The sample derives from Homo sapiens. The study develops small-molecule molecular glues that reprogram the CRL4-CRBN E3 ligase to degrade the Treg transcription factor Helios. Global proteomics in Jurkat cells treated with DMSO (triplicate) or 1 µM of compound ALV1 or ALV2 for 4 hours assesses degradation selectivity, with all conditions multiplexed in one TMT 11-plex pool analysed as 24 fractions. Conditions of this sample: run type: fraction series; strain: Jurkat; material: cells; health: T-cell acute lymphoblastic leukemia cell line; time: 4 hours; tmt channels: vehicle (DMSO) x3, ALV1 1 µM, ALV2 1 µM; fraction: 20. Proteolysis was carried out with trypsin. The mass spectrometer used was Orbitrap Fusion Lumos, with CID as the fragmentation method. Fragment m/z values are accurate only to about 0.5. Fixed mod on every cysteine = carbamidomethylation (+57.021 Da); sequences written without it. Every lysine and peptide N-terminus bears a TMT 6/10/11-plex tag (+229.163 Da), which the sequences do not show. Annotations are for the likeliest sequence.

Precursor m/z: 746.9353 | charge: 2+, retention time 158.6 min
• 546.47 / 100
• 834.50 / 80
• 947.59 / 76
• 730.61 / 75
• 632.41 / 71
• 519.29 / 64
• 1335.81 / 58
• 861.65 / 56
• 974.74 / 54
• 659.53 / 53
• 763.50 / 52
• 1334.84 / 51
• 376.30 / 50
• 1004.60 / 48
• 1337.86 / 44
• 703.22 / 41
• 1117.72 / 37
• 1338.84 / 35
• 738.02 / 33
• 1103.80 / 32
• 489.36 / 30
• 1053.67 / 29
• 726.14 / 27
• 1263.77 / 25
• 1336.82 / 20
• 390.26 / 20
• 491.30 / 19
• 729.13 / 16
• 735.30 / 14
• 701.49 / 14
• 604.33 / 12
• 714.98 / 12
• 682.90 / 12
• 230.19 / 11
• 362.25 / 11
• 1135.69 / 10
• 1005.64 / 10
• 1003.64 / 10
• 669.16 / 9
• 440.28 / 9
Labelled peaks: 376.30 y1; 489.36 y2; 546.47 y3; 659.53 y4; 730.61 y5; 861.65 y6; 974.74 y7; 1103.80 y8; 390.26 b1; 519.29 b2; 632.41 b3; 763.50 b4; 834.50 b5; 947.59 b6; 1004.60 b7; 1117.72 b8; 362.25 a1; 491.30 a2; 604.33 a3; 738.02 p-H2O(2+); 1005.64 b7 M+1
Candidate sequences:
#1 CELMALGLK 0.99
Modified residues: only the fixed ones
Theoretical neutral mass: 1491.8559 Da
Mass error: +0.1 ppm
Share of listed intensity explained: 69%
Cleavages seen: 8 of 8
From protein: Splicing regulator SDE2 (SDE2, Q6IQ49)
Protein positions: 406-414
Order not shown by the fragments: none